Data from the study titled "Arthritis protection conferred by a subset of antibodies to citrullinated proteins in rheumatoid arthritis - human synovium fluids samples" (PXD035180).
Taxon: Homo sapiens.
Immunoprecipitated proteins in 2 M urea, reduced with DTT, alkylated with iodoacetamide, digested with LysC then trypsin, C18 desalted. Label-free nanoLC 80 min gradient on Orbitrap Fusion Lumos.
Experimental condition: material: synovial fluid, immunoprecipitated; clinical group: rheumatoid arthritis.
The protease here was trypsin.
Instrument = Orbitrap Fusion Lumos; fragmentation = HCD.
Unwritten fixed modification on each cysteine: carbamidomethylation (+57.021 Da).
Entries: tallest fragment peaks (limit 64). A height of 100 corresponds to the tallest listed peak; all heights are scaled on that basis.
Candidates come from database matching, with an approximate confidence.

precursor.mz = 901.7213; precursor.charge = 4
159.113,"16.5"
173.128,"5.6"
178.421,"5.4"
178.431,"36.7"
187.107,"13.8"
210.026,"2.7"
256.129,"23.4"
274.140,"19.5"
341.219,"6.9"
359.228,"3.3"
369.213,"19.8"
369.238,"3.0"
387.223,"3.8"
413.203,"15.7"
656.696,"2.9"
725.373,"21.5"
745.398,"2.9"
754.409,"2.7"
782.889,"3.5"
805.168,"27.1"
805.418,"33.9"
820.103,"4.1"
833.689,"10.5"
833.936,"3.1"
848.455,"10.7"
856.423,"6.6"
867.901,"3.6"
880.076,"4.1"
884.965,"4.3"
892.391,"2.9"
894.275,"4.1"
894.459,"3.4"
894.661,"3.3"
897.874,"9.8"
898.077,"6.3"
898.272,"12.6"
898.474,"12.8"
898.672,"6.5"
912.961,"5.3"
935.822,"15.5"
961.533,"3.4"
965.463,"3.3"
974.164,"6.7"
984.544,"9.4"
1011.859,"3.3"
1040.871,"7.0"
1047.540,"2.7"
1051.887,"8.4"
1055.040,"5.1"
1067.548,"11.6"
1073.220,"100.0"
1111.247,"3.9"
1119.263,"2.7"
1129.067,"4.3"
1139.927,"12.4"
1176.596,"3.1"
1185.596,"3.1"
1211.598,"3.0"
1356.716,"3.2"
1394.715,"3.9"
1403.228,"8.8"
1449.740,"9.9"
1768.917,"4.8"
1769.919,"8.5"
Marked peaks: 848.455 y7; 961.533 y8; 1449.740 y12; 725.373 y12(2+); 782.889 y13(2+); 856.423 y14(2+); 912.961 y15(2+); 1055.040 y18(2+); 1403.228 y25(2+); 935.822 y25(3+); 974.164 y26(3+); 1011.859 y27(3+); 1040.871 y28(3+); 1073.220 y29(3+); 1139.927 y31(3+); 187.107 b2; 274.140 b3; 387.223 b4; 833.936 b17(2+); 1394.715 y25-NH3(2+); 256.129 b3-H2O; 369.213 b4-H2O; 159.113 a2; 359.228 a4; 341.219 int NLI; 413.203 int PSLD
Interpretation: SVSLPSLDPASAKIEGNLIFDPNNYLPKESM(+15.99)LK (0.90)
Modified residues: oxidation on M31; Share of listed intensity explained: 55%; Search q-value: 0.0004; Species: Homo sapiens; Stretches of unproven order: S1-V2, P9-E15, G16-N17, P22-Y25, P27-K33